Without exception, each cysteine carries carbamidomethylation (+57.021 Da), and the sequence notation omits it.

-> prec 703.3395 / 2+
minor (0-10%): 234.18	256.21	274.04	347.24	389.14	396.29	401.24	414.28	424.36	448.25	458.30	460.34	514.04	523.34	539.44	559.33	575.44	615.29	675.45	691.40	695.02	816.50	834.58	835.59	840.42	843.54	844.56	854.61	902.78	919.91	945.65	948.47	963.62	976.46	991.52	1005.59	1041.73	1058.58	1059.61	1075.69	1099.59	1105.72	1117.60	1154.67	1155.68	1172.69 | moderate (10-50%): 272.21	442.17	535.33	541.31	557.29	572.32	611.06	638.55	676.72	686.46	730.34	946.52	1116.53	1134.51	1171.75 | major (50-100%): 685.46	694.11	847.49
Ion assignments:
mz,ion
694.11,prec-H2O^2
847.49,y7
946.52,y8
1134.51,b11
272.21,y2
572.32,y5
541.31,b6-H2O
442.17,b5-H2O
1116.53,b11-H2O
1058.58,y9-NH3
1075.69,y9
424.36,y7^2
559.33,b6
834.58,b8
458.30,y4
816.50,b8-H2O
1059.61,y9-NH3 M+1
1005.59,b10
460.34,b5
948.47,b9
401.24,y3
835.59,b8 M+1
Rank 1: TGTAEVFQNGEPR
Probability: 99%
Monoisotopic mass: 1404.6634 Da | Mass error: +0.8 ppm | Matched intensity: 47% | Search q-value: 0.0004 | Protein match: Penicillin-binding protein 3 (pbpC, A0A0H3KGQ6) | Location: 619-631 | Taxon: Staphylococcus aureus | Measured neutral mass: 1404.664 Da | Stretches of unproven order: T1-A4, F7-Q8, P12-R13

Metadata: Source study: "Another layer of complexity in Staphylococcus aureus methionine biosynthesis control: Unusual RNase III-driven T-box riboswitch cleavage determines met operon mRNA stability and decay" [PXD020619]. The sample was prepared from Staphylococcus aureus subsp. aureus str. Newman. Recorded for this sample: strain: Newman; material: cells; medium: chemically defined medium without methionine; treatment: methionine addition after methionine deprivation; dose: 10 mM methionine. The enzyme used for digestion was trypsin. Fragment masses are of low resolution, good to about 0.5 m/z.